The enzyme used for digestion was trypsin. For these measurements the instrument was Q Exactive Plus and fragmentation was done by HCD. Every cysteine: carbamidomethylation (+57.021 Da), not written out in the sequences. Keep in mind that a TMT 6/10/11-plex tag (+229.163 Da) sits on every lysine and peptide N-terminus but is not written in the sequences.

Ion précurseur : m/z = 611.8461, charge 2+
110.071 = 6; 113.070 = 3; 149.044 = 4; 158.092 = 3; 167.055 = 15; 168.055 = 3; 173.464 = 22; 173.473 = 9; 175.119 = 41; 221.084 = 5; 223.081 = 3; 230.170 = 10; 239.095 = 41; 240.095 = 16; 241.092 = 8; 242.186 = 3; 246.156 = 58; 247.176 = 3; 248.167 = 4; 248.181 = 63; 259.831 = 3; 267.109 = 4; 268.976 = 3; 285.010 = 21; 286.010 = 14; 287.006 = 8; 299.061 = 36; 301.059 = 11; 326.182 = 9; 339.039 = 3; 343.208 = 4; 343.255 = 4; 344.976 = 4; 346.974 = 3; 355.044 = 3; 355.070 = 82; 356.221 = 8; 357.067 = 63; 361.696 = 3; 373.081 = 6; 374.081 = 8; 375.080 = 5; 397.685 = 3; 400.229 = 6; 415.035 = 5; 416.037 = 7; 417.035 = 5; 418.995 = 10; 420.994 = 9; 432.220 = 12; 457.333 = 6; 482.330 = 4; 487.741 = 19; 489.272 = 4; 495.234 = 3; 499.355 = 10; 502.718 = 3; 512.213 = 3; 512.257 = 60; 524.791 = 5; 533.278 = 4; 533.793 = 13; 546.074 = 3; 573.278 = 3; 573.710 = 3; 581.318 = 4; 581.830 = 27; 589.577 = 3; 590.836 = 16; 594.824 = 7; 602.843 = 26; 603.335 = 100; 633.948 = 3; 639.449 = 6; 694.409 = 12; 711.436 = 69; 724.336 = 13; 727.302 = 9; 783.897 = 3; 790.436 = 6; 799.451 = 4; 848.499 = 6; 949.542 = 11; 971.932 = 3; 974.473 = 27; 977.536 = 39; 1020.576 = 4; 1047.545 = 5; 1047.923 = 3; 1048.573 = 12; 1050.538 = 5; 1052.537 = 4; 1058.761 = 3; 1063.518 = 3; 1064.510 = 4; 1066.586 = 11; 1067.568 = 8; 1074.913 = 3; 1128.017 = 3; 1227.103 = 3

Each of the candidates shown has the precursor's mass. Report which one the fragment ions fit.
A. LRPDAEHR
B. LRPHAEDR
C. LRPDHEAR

Answer: C (LRPDHEAR).

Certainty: 98%
Peak assignments:
110.071 immonium H
158.092 y1-NH3
175.119 y1
230.170 tag ion
246.156 y2
343.255 b1
356.221 b4^2
482.330 b2-NH3
489.272 b6^2
495.234 y4-NH3
499.355 b2
512.257 y4
524.791 b7^2
602.843 parent-H2O^2
603.335 parent-NH3^2
694.409 b4-NH3
711.436 b4
724.336 y6
848.499 b5
949.542 a6
977.536 b6
1020.576 a7
1048.573 b7